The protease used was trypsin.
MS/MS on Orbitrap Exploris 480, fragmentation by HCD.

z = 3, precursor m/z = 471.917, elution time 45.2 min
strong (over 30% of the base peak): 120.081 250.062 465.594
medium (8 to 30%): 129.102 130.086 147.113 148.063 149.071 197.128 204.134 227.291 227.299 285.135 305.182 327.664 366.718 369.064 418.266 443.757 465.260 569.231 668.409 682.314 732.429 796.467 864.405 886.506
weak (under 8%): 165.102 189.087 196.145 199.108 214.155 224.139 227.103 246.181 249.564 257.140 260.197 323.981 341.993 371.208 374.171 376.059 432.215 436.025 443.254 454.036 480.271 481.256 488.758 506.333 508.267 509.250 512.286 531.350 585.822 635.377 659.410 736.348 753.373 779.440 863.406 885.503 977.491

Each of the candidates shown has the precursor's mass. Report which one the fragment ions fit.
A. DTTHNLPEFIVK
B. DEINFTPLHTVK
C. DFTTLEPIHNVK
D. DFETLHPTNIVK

Option A. Ion types: b and y; matched: 8 for A, 2 for B, 2 for C and 2 for D.

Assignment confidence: 99%
Annotated peaks: 120.081 immonium F | 147.113 y1 | 129.102 y1-H2O | 569.231 b5 | 732.429 y6 | 130.086 y1-NH3 | 682.314 b6 | 366.718 y6 2+ | 506.333 y4 | 189.087 a2 | 246.181 y2 | 635.377 y5
Probably co-isolated: QLFHPEQLITGK [z=3] - 204.134 y2 | 305.182 y3 | 418.266 y4 | 531.350 y5 | 659.410 y6 | 885.503 y8